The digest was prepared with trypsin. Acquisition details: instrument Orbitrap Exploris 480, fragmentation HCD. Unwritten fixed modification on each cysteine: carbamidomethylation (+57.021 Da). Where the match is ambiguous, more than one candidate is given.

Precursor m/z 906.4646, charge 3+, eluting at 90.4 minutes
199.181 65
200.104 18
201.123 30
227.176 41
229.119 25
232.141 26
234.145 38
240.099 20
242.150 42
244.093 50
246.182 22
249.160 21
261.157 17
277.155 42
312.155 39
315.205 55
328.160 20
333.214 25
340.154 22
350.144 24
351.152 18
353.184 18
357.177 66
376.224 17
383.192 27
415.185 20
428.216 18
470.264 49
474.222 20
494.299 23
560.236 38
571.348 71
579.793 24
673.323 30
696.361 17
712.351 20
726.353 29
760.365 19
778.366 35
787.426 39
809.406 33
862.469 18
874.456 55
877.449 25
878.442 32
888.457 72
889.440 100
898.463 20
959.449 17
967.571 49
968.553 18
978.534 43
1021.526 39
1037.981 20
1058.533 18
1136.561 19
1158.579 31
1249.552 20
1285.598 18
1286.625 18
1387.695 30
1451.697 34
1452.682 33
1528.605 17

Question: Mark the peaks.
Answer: y2 +VK = 246.182, y3 +S = 333.214, y7 = 787.426, y8 +S = 874.456, y9 +F = 1021.526, y10 +H = 1158.579, y10++ = 579.793, y11 +Q = 1286.625, y18++ = 1058.533, b4 = 474.222, b7 +KFQ = 877.449, b19++ = 1136.561, y3-H2O = 315.205

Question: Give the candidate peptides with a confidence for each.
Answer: TEKDKFQINLDVQHFSPDEISVK - firm

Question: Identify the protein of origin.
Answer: Heat shock protein hsp23.7 (Hsp23.7, Q5R1P4), residues 85 to 107.

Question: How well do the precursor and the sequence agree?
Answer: The m/z should be 906.4642 in theory, so the error is +0.4 ppm.

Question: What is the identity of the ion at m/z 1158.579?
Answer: Assignment for m/z 1158.579: y10, i.e. the last 10 residues (HFSPDEISVK), charge 1+.